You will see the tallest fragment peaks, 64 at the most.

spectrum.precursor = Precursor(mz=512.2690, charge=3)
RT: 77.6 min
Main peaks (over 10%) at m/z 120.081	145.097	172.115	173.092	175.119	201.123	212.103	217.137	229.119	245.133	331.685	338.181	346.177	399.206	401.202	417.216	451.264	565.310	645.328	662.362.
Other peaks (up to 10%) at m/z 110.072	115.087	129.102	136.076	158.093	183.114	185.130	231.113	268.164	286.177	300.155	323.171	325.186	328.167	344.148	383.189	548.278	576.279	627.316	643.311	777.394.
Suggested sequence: MITALDLDPNLYR [near certain]
Mods: none | Precursor mass error: -0.6 ppm | Share of listed intensity explained: 90% | Cleavages seen: 10 of 12 | Source protein: Myosin motor domain-containing protein (DPMN_026642, A0A9D4RDQ0) | Position in protein: 643-655 | Protein's organism: Dreissena polymorpha | Observed mass: 1533.785 Da | Residues whose order the peaks leave open: M1-I2, L5-D6
What each peak is: 662.36 -> y5 | 217.14 -> a2 | 565.31 -> y4 | 175.12 -> y1 | 212.10 -> PN internal | 173.09 -> TA internal | 201.12 -> LD-CO internal | 331.69 -> y5^2 | 451.26 -> y3 | 245.13 -> b2 | 399.21 -> b4-H2O | 229.12 -> LD internal | 645.33 -> b6 | 338.18 -> y2 | 417.22 -> b4 | 145.10 -> TA-CO internal | 401.20 -> TALD internal | 346.18 -> b3 | 548.28 -> y4-NH3 | 325.19 -> PNL internal | 136.08 -> imm(Y) | 323.17 -> y5-NH3^2 | 286.18 -> ITA internal | 328.17 -> b3-H2O | 627.32 -> b6-H2O | 300.16 -> ALD internal | 777.39 -> y6 | 344.15 -> DLD internal | 268.16 -> ITA-H2O internal | 158.09 -> y1-NH3 | 185.13 -> AL internal

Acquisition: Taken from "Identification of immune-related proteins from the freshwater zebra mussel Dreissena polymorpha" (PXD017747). Species sampled: Dreissena polymorpha. The sample was digested using trypsin. MS instrument: Q Exactive HF.